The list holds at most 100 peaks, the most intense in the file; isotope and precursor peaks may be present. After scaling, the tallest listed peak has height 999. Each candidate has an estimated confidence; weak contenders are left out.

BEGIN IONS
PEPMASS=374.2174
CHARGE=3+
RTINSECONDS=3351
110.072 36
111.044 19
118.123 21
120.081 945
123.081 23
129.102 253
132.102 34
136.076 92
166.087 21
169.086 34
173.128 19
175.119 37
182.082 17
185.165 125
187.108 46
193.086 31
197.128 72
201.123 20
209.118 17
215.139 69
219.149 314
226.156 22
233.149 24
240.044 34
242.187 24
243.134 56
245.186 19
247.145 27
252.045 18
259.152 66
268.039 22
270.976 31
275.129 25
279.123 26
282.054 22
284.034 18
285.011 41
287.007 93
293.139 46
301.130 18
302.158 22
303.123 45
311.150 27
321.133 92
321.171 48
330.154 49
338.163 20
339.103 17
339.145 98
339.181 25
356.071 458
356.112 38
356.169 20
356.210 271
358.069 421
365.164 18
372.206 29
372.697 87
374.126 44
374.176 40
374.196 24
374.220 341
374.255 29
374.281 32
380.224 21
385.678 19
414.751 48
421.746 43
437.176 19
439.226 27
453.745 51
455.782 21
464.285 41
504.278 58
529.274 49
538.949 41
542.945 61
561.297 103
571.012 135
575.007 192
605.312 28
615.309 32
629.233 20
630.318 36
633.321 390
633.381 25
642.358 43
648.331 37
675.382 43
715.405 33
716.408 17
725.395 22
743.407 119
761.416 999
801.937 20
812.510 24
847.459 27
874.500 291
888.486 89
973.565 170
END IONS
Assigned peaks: 132.102: y1+ +L | 233.149: y2+ +T | 504.278: y4+ +RD | 633.321: y5+ +E | 761.416: y6+ +K | 874.500: y7+ +I | 973.565: y8+ +V | 247.145: b2+ +FV | 888.486: b7+ | 215.139: y2-H2O+ | 615.309: y5-H2O+ | 743.407: y6-H2O+ | 372.206: y6-H2O++ | 219.149: a2+ | 374.220: precursor+++ | 242.187: internal IK | 529.274: internal KERD | 120.081: immonium F
Putative peptide: FVIKERDTL (prob. 99%)
Modifications: none | Elemental formula: C51H85N13O15 | Monoisotopic mass: 1119.6288 Da | Matched intensity: 47% | Bond coverage: 7 of 8 | Source protein: Nesprin-2 (SYNE2, Q8WXH0) | Taxon: Homo sapiens | Precursor neutral mass: 1119.630 Da

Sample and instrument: Source species: Homo sapiens. Conditions of this sample: material: primary tumor tissue (colon); clinical group: colorectal adenocarcinoma; extract: HLA class I peptides (W6/32 immunoprecipitation). Enzyme: none (no digestion step). Measurements were performed with Orbitrap Ascend as the instrument.